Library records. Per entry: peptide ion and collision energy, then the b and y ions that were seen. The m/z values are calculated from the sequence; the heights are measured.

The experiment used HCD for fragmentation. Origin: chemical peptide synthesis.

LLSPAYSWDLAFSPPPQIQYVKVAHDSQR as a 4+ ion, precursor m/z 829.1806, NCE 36
175.119 310 y1
227.175 340 b2
314.207 100 b3
357.170 60 y6++
390.210 380 y3
470.752 50 y8++
505.237 100 y4
589.316 170 y15+++
621.667 100 y16+++
642.295 230 y5
645.361 90 b6
713.333 320 y6
722.389 90 y12++
723.380 50 y19+++
732.393 40 b7
786.418 110 y13++
812.401 230 y7
834.944 410 y14++
883.471 999 y15++
918.472 70 b8
931.997 490 y16++
940.496 200 y8
975.513 60 y17++
1033.499 120 b9
1039.564 180 y9
1202.628 140 y10
1330.686 160 y11
1443.770 90 y12
1668.882 120 y14
1765.934 50 y15

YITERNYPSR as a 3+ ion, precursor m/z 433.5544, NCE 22
277.155 60 b2
359.204 40 y3
461.230 30 y7++
511.754 999 y8++
568.296 160 y9++

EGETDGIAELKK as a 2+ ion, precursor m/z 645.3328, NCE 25
147.113 280 y1
187.071 140 b2
275.208 210 y2
316.114 240 b3
379.742 40 y7++
388.292 260 y3
417.162 90 b4
437.256 50 y8++
487.779 300 y9++
517.334 180 y4
532.189 220 b5
552.301 280 y10++
580.812 480 y11++
588.372 689 y5
589.210 50 b6
701.456 130 y6
702.294 90 b7
758.477 999 y7
773.331 30 b8
873.504 559 y8
902.374 90 b9
974.552 639 y9
1015.458 80 b10
1103.594 90 y10
1143.553 70 b11
1160.616 40 y11